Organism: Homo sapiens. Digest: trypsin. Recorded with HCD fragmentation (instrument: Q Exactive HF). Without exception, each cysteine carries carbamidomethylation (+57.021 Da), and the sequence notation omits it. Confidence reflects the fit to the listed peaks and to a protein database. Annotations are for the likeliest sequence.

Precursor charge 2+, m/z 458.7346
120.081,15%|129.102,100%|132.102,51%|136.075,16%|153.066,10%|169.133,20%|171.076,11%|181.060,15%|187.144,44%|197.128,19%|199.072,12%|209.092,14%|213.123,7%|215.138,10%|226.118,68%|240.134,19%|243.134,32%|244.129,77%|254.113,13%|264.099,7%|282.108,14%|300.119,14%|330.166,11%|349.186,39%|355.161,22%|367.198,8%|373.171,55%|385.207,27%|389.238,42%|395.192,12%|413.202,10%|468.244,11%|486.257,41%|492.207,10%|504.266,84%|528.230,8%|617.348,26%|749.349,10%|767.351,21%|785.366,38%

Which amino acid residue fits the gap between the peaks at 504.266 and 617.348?
Subtraction gives 113.082, which matches the residue mass of leucine or isoleucine (L/I) (113.084).

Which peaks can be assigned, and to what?
132.10,y1 +L
389.24,y3 +KE
504.27,y4 +D
617.35,y5 +L
199.07,b2 +(pyro)-QS
300.12,b3 +T
413.20,b4 +L
528.23,b5 +D
785.37,b7 +KE
243.13,y2-H2O
486.26,y4-H2O
181.06,b2-H2O
282.11,b3-H2O
395.19,b4-H2O
767.35,b7-H2O
171.08,a2
385.21,a4
187.14,int TL-CO
197.13,int TL-H2O
215.14,int TL
244.13,int DK
330.17,int TLD
355.16,int DKE-H2O
373.17,int DKE

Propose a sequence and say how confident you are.
(pyro)-QSTLDKEL
Posterior probability: 99%

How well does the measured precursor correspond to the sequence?
Theory gives m/z 458.7347; the error is then -0.3 ppm.

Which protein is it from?
C4b-binding protein alpha chain (C4BPA, P04003), residues 590 to 597.

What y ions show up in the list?
y1, y3, y4 and y5.

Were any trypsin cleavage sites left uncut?
The chain stayed uncut after K6, which makes 1.